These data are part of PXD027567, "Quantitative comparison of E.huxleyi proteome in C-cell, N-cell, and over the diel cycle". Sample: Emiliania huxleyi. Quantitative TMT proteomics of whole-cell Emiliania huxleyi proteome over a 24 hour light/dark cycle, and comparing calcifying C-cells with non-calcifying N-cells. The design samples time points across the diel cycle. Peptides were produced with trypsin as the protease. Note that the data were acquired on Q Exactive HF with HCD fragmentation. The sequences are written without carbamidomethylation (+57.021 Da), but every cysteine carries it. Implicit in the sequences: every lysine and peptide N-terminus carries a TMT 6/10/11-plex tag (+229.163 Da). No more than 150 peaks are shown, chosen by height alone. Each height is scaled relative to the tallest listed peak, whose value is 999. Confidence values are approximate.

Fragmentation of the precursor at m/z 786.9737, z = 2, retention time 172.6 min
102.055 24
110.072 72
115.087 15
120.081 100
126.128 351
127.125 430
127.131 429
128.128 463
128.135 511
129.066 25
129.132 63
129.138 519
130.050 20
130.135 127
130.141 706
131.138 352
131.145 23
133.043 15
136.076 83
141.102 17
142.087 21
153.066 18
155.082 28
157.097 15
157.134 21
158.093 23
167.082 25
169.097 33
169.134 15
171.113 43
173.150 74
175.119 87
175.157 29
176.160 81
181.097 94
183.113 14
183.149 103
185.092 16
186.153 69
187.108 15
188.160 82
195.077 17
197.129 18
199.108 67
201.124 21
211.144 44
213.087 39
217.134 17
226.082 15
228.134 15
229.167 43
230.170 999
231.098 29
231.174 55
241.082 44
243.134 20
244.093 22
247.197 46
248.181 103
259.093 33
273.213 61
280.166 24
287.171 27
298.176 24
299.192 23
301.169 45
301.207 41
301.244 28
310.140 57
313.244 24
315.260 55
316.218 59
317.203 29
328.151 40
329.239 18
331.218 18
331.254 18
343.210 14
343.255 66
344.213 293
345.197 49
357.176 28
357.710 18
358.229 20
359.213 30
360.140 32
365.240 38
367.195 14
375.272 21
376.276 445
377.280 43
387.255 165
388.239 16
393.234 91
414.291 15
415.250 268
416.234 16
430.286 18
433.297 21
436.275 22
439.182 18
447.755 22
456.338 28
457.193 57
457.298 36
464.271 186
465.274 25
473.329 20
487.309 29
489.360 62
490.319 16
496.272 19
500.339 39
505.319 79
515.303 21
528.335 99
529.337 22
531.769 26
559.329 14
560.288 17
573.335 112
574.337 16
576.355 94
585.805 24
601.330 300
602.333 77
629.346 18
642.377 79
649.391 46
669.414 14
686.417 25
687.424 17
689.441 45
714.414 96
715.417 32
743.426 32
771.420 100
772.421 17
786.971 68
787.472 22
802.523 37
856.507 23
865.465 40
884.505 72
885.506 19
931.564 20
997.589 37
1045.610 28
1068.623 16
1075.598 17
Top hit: NAINELLAEK
Est. probability: 99%
Modifications: only the fixed ones
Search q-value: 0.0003
Observed mass: 1571.933 Da
Fragment ions: E immonium = 102.055 | tag reporter = 126.128 | tag reporter = 127.125 | tag reporter = 127.131 | tag reporter = 128.128 | tag reporter = 128.135 | tag reporter = 129.132 | tag reporter = 129.138 | tag reporter = 130.135 | tag reporter = 130.141 | tag reporter = 131.138 | tag reporter = 131.145 | tag ion = 230.170 | tag ion 13C = 231.174 | a1 = 316.218 | b1 = 344.213 | internal INE = 357.176 | y1 = 376.276 | y1 13C = 377.280 | a2 = 387.255 | b2 = 415.250 | y2-H2O = 487.309 | a3 = 500.339 | y2 = 505.319 | b3 = 528.335 | b3 13C = 529.337 | y3-NH3 = 559.329 | y3 = 576.355 | b4 = 642.377 | y4 = 689.441 | a5 = 743.426 | b5 = 771.420 | b5 13C = 772.421 | precursor²⁺ = 786.971 | precursor²⁺ 13C = 787.472 | y5 = 802.523 | a6 = 856.507 | b6 = 884.505 | b6 13C = 885.506 | y6 = 931.564 | b7 = 997.589 | y7 = 1045.610 | b8 = 1068.623
Probably co-isolated: YAHIPTEEIPLSECLK, 3+, precursor 786.77. Ions: b2 = 464.271 | y2 = 489.360 | b3 = 601.330 | y3 = 649.391 | b4 = 714.414 | y5 = 865.465 | y7 = 1075.598